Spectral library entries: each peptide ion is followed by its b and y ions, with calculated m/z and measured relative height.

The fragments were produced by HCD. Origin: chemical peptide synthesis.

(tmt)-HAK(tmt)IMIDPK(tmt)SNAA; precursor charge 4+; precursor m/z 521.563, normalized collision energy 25
	[423.26]=400 (b7+++)
	[574.69]=999 (b9+++)
	[603.71]=400 (b10+++)
	[634.38]=599 (b7++)
	[641.72]=799 (b11+++)

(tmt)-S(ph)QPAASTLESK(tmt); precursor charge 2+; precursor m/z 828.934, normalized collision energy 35
	[376.28]=589 (y1+)
	[397.17]=440 (b1+)
	[463.31]=829 (y2+)
	[525.23]=80 (b2+)
	[566.82]=50 (y9++)
	[592.35]=430 (y3+)
	[693.32]=60 (b4+)
	[705.43]=250 (y4+)
	[764.35]=70 (b5+)
	[806.48]=310 (y5+)
	[893.51]=410 (y6+)
	[964.55]=260 (y7+)
	[1035.59]=150 (y8+)
	[1132.64]=999 (y9+)
	[1260.70]=110 (y10+)

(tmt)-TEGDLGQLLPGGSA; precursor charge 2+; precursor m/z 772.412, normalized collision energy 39
	[177.09]=50 (y2+)
	[234.11]=50 (y3+)
	[291.13]=60 (y4+)
	[331.22]=50 (b1+)
	[388.18]=999 (y5+)
	[460.26]=100 (b2+)
	[501.27]=50 (y6+)
	[517.28]=30 (b3+)
	[632.31]=529 (b4+)
	[745.39]=210 (b5+)
	[802.41]=210 (b6+)
	[930.47]=839 (b7+)
	[1043.56]=370 (b8+)
	[1156.64]=110 (b9+)

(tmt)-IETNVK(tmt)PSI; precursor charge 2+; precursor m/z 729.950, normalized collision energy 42
	[219.13]=130 (y2+)
	[316.19]=280 (y3+)
	[343.25]=999 (b1+)
	[472.30]=869 (b2+)
	[572.36]=619 (b6++)
	[573.34]=420 (b3+)
	[620.89]=20 (b7++)
	[664.40]=50 (b8++)
	[673.44]=579 (y4+)
	[687.39]=999 (b4+)
	[772.51]=60 (y5+)
	[786.46]=519 (b5+)
	[886.56]=70 (y6+)
	[987.60]=330 (y7+)
	[1116.65]=70 (y8+)
	[1143.71]=10 (b6+)

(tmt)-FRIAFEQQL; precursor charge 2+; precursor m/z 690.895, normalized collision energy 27
	[132.10]=20 (y1+)
	[260.16]=120 (y2+)
	[388.22]=40 (y3+)
	[432.77]=40 (b5++)
	[497.29]=250 (b6++)
	[533.34]=30 (b2+)
	[561.32]=230 (b7++)
	[625.35]=999 (b8++)
	[646.42]=20 (b3+)
	[717.46]=60 (b4+)
	[864.53]=30 (b5+)
	[993.57]=100 (b6+)
	[1121.63]=120 (b7+)

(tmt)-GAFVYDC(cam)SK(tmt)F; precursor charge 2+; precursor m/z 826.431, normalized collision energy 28
	[287.19]=250 (b1+)
	[358.23]=480 (b2+)
	[505.30]=579 (b3+)
	[523.34]=180 (y2+)
	[604.37]=659 (b4+)
	[610.38]=120 (y3+)
	[743.89]=699 (b9++)
	[767.43]=260 (b5+)
	[770.41]=999 (y4+)
	[882.46]=869 (b6+)
	[885.43]=290 (y5+)
	[1048.50]=480 (y6+)
	[1129.52]=80 (b8+)
	[1147.57]=240 (y7+)
	[1294.63]=180 (y8+)
	[1365.67]=70 (y9+)

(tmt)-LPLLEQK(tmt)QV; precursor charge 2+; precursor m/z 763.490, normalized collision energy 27
	[343.25]=999 (b1+)
	[440.31]=20 (b2+)
	[553.39]=40 (b3+)
	[592.37]=300 (y8++)
	[603.40]=40 (y3+)
	[640.92]=120 (b7++)
	[666.48]=60 (b4+)
	[704.95]=190 (b8++)
	[731.46]=110 (y4+)
	[795.52]=60 (b5+)
	[860.50]=60 (y5+)
	[923.58]=30 (b6+)
	[973.59]=40 (y6+)
	[1183.72]=679 (y8+)

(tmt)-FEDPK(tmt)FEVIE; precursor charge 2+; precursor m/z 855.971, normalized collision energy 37
	[148.06]=10 (y1+)
	[261.14]=20 (y2+)
	[377.24]=110 (b1+)
	[506.28]=160 (b2+)
	[538.31]=90 (b5++)
	[611.85]=100 (b6++)
	[621.31]=999 (b3+)
	[676.37]=689 (b7++)
	[718.36]=10 (b4+)
	[725.90]=320 (b8++)
	[782.44]=110 (b9++)
	[993.58]=20 (y6+)
	[1090.63]=350 (y7+)
	[1205.66]=20 (y8+)
	[1334.70]=20 (y9+)
	[1351.73]=10 (b7+)

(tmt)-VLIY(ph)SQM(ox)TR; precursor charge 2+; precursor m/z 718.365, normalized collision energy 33
	[175.12]=340 (y1+)
	[276.17]=220 (y2+)
	[329.24]=999 (b1+)
	[423.20]=40 (y3+)
	[442.32]=450 (b2+)
	[555.41]=330 (b3+)
	[798.44]=110 (b4+)
	[881.32]=50 (y6+)
	[885.47]=80 (b5+)
	[994.41]=70 (y7+)
	[1013.53]=140 (b6+)
	[1107.49]=190 (y8+)
	[1160.56]=50 (b7+)
	[1261.61]=50 (b8+)